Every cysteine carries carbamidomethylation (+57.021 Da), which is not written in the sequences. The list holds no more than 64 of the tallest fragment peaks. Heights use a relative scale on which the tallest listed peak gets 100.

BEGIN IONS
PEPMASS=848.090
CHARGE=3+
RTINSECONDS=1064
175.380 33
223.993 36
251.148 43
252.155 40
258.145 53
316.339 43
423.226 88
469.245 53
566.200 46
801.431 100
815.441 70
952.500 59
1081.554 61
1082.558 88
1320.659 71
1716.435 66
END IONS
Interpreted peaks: y3 +FEK = 423.23, y7 = 815.44, y8 +H = 952.50, y9 +E = 1081.55, y2-H2O = 258.15
Peptide call: RTNKPCFESEVLEHAAHLFEK
Match confidence: about even

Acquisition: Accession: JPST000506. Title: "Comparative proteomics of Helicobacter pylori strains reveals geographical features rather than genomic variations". The sample: organism: Helicobacter pylori. Proteins were digested with trypsin.